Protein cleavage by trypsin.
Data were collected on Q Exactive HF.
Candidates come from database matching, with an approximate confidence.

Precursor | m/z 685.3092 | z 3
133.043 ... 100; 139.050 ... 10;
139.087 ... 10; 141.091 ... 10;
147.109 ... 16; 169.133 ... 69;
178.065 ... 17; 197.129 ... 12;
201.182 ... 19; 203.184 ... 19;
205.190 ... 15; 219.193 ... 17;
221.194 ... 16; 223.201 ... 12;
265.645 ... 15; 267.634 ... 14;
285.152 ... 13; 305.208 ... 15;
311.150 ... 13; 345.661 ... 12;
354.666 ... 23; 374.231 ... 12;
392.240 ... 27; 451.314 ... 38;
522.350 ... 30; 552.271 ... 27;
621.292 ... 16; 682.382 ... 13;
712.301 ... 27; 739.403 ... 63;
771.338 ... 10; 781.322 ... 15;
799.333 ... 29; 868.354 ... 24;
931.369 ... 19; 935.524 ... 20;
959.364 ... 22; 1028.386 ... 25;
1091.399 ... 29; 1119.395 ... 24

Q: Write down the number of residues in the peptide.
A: Length: 12 residues.

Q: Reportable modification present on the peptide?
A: Yes, the peptide has an iTRAQ 8-plex tag on the N-terminus, carbamidomethylation on C2, carbamidomethylation on C3, carbamidomethylation on C5, carbamidomethylation on C6, carbamidomethylation on C10 and an iTRAQ 8-plex tag on K12.

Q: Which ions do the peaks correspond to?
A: y1 +K(itraq8) 451.314 | y2 +A 522.350 | y3 +C(cam) 682.382 | y4 +G 739.403 | y6 +PV 935.524 | b1 +(itraq8)-S 392.240 | b2 +C(cam) 552.271 | b3 +C(cam) 712.301 | b4 +S 799.333 | b5 +C(cam) 959.364 | b6 +C(cam) 1119.395 | b4-H2O 781.322 | a4 771.338 | a5 931.369 | a6 1091.399 | imm C(cam) 133.043 | tag ion 305.208

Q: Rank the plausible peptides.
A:
1. (itraq8)-SC(cam)C(cam)SC(cam)C(cam)PVGC(cam)AK(itraq8): secure

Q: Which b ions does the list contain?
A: b1, b2, b3, b4, b5 and b6.

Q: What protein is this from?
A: Metallothionein (A0A8C2XWP8), residues 244 to 255; the same sequence is also encoded elsewhere (other genes: 7).

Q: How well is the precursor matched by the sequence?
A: Error -3.7 ppm vs. calculated m/z 685.3117.